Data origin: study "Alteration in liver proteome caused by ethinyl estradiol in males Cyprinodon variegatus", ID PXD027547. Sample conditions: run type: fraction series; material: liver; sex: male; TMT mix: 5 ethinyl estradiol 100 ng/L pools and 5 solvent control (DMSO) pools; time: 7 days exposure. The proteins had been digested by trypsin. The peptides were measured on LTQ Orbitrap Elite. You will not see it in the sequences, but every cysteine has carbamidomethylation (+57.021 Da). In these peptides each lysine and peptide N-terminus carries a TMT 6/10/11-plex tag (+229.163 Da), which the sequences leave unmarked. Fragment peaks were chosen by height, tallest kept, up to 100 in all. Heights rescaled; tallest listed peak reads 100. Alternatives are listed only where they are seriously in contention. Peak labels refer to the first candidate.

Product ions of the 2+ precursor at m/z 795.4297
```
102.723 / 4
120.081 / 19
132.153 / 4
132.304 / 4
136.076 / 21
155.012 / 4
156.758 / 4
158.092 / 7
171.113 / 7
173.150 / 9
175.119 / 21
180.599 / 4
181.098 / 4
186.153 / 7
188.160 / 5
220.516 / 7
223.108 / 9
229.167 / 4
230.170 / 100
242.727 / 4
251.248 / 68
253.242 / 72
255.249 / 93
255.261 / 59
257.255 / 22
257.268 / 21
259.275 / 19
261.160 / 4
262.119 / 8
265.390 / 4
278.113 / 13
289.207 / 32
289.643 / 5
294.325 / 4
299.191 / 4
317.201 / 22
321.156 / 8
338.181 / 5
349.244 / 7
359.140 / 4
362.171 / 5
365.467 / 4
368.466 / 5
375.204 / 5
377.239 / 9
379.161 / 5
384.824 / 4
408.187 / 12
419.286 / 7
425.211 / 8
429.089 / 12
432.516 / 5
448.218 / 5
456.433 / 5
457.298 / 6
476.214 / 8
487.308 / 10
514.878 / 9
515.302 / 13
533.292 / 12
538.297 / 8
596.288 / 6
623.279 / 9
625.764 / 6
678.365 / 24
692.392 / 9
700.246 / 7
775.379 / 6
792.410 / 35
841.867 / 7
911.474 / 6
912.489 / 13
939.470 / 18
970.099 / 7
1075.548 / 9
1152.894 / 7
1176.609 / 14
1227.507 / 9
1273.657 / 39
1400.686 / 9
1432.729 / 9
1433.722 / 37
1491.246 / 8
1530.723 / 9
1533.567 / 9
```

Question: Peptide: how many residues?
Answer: Length: 11 residues.

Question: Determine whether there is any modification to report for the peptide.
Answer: No modifications to list.

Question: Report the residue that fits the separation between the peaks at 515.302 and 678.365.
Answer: gap=163.063; residue=tyrosine (Y); residue mass=163.063

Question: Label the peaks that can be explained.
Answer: {"y1 +R": 175.119, "y2 +Y": 338.181, "y3 +S": 425.211, "y4 +L": 538.297, "y7 +NFL": 912.489, "y8 +Y": 1075.548, "y9 +T": 1176.609, "y10 +P": 1273.657, "b1 +S": 317.201, "b3 +PT": 515.302, "b4 +Y": 678.365, "b5 +N": 792.410, "b6 +F": 939.470, "y1-NH3": 158.092, "y2-NH3": 321.156, "y3-NH3": 408.187, "b5-NH3": 775.379, "a1": 289.207, "a3": 487.308, "PTY internal": 362.171, "NFL internal": 375.204, "TYN internal": 379.161, "PTYN internal": 476.214, "PTYNF internal": 623.279, "imm. F": 120.081, "imm. Y": 136.076, "cleaved tag": 230.170}

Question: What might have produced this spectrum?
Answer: SPTYNFLLSYR (99%)

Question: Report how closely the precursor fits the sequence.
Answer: The calculated m/z is 795.4299, so the error is -0.2 ppm.

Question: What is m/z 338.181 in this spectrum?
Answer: The ion observed at m/z 338.181 is y2. It represents the last 2 residues (YR), charge 1+.

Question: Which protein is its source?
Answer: Saxitoxin and tetrodotoxin-binding protein 1-like (A0A3Q2C8Y2), residues 147 to 157.

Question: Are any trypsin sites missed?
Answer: Zero.